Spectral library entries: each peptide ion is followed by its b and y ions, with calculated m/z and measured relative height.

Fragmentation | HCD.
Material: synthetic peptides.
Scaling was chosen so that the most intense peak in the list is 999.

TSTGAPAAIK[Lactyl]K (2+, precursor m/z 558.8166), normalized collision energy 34
147.113	46	y1
189.087	143	b2
290.135	2	b3
347.156	23	b4
347.229	324	y2
350.224	410	y6 2+
385.742	23	y7 2+
418.193	30	b5
460.313	110	y3
464.777	4	y9 2+
531.350	117	y4
586.283	2	b7
602.387	95	y5
657.320	3	b8
699.440	999	y6
770.477	95	y7
827.499	255	y8
928.546	208	y9
1015.578	23	y10

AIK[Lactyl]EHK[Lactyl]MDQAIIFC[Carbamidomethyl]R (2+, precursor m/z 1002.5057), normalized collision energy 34
175.119	999	y1
185.128	208	b2
385.245	778	b3
514.287	211	b4
613.298	128	b9 2+
648.816	134	b10 2+
651.346	623	b5
677.336	134	y10 2+
851.462	774	b6
982.503	351	b7
1097.530	514	b8
1225.588	211	b9
1296.625	494	b10
1353.665	494	y10
1409.709	462	b11
1522.793	267	b12

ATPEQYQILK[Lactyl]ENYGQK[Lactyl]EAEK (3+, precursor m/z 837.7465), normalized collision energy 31
147.113	615	y1
270.145	135	b3
347.193	228	y3
399.187	231	b4
402.709	98	y6 2+
431.219	315	y7 2+
476.235	323	y4
512.751	66	y8 2+
527.246	150	b5
634.294	145	y10 2+
676.351	290	y5
790.894	56	y12 2+
804.410	107	y6
854.415	20	b14 2+
861.431	999	y7
931.452	157	b8
1024.495	597	y8
1044.536	24	b9
1118.542	35	b18 2+
1138.537	547	y9
1170.074	8	y18 2+
1220.598	42	y19 2+
1267.580	285	y10
1373.695	12	b11
1467.696	47	y11
1580.780	40	y12

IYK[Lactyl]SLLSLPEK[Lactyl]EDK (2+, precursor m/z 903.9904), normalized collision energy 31
147.113	123	y1
262.140	52	y2
277.155	175	b2
391.182	54	y3
465.743	4	y7 2+
477.271	393	b3
544.324	4	b9 2+
564.303	138	b4
591.298	169	y4
665.859	8	y11 2+
677.387	68	b5
790.471	40	b6
817.394	999	y6
877.503	10	b7
930.478	142	y7
1017.510	429	y8
1087.640	37	b9
1130.594	334	y9
1216.682	13	b10
1243.678	145	y10
1330.710	371	y11
1530.826	51	y12

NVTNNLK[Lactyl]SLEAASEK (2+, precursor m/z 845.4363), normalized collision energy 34
147.113	150	y1
214.119	512	b2
276.155	125	y2
315.166	179	b3
363.187	440	y3
429.209	29	b4
434.225	323	y4
472.246	45	b8 2+
505.262	463	y5
543.252	68	b5
634.304	352	y6
656.336	97	b6
747.388	266	y7
834.420	999	y8
856.452	21	b7
1034.536	802	y9
1147.620	273	y10
1261.663	216	y11
1375.706	200	y12
1476.754	234	y13

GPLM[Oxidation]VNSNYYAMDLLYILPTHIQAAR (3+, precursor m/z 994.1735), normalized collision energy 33
155.081	54	b2
175.119	50	y1
246.156	9	y2
268.166	82	b3
317.193	20	y3
348.201	42	y6 2+
398.725	23	y7 2+
415.201	94	b4
445.252	55	y4
447.251	114	y8 2+
503.793	65	y9 2+
514.269	57	b5
558.336	64	y5
628.312	36	b6
641.867	12	y11 2+
695.395	42	y6
796.442	54	y7
829.387	39	b8
893.495	999	y8
992.451	106	b9
995.035	11	y17 2+
1006.579	413	y9
1119.663	300	y10
1155.514	60	b10
1226.551	74	b11
1282.727	340	y11
1395.811	126	y12
1472.618	142	b13
1508.895	37	y13
1585.703	29	b14
1623.922	37	y14
1754.962	28	y15
1825.999	19	y16
1989.063	9	y17

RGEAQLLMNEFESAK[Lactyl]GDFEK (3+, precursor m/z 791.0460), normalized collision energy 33
147.113	582	y1
276.155	274	y2
423.224	219	y3
538.251	124	y4
542.268	386	b5
571.785	263	b10 2+
595.272	713	y5
655.352	729	b6
768.436	999	b7
795.388	410	y6
866.425	338	y7
899.477	610	b8
953.457	684	y8
1013.520	283	b9
1082.500	396	y9
1142.562	506	b10
1229.568	328	y10
1603.694	115	y13

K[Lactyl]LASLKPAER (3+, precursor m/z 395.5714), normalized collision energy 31
175.119	615	y1
236.629	420	y4 2+
293.184	18	b5 2+
300.677	69	y5 2+
304.162	91	y2
314.207	166	b2
357.219	43	y6 2+
375.199	201	y3
385.245	159	b3
400.735	125	y7 2+
436.253	304	y8 2+
472.251	999	y4
492.795	91	y9 2+
585.361	12	b5
600.346	91	y5
713.430	11	y6
800.462	29	y7
871.500	6	y8
881.545	3	b8

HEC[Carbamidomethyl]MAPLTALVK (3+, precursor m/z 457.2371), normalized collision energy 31
147.113	244	y1
246.181	174	y2
267.109	227	b2
279.594	25	b4 2+
315.112	61	b5 2+
359.265	94	y3
363.639	10	b6 2+
371.247	411	y7 2+
406.766	9	y8 2+
420.181	2	b7 2+
427.139	888	b3
430.302	124	y4
506.223	3	b9 2+
531.350	379	y5
558.180	686	b4
629.217	589	b5
644.434	239	y6
741.487	999	y7
812.524	14	y8

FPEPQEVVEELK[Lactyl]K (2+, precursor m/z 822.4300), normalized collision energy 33
147.113	999	y1
245.128	556	b2
347.229	393	y2
374.171	453	b3
460.313	96	y3
635.848	181	y10 2+
700.369	201	y11 2+
718.398	196	y5
817.467	228	y6
916.535	201	y7
1045.578	155	y8
1270.689	213	y10

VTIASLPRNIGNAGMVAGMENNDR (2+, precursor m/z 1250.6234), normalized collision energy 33
175.119	999	y1
201.123	265	b2
314.207	303	b3
385.245	529	b4
472.277	452	b5
585.361	315	b6
1236.706	236	b12

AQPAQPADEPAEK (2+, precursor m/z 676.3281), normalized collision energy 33
147.113	25	y1
200.103	257	b2
276.155	22	y2
297.156	513	b3
347.193	11	y3
368.193	36	b4
380.180	7	y7 2+
428.706	34	y8 2+
444.245	264	y4
492.735	19	y9 2+
496.251	25	b5
573.288	122	y5
576.780	220	y11 2+
688.315	59	y6
759.352	48	y7
856.405	999	y8
984.463	51	y9
1055.500	88	y10
1152.553	425	y11

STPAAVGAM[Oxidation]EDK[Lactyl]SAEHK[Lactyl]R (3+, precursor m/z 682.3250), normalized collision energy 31
175.119	393	y1
189.087	330	b2
256.651	37	y3 2+
286.140	31	b3
356.690	26	y5 2+
357.177	173	b4
375.235	99	y2
428.214	23	b5
500.265	114	y7 2+
512.294	199	y3
557.778	46	y8 2+
622.299	128	y9 2+
641.337	146	y4
695.817	47	y10 2+
712.374	142	y5
731.336	117	y11 2+
759.846	999	y12 2+
799.406	326	y6
802.376	24	b9
809.380	423	y13 2+
844.899	558	y14 2+
880.418	286	y15 2+
928.944	197	y16 2+
999.522	111	y7
1114.549	129	y8
1243.591	44	y9
1461.664	6	y11
1518.685	8	y12